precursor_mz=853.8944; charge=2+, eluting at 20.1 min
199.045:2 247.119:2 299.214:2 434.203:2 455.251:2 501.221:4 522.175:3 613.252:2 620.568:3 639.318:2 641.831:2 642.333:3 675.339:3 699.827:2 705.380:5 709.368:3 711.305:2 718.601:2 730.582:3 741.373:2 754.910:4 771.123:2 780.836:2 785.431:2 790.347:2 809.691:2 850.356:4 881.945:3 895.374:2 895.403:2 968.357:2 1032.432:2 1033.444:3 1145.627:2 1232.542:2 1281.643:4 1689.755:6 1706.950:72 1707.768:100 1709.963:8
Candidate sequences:
* AAQYVAAHPGEVC(cam)PAK plus a potassium ion in place of a proton (+37.956 Da), site not determined, 0.40
Neutral mass: 1705.774 Da
Labelled peaks: 895.374 y8 | 1032.432 y9 | 434.203 b4 | 675.339 b7 | 1232.542 b12 | 780.836 b15^2

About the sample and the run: Species of origin: Caulobacter vibrioides NA1000. Sample conditions: strain: NA1000; medium: PYE. Protease: trypsin. Instrument = timsTOF Pro.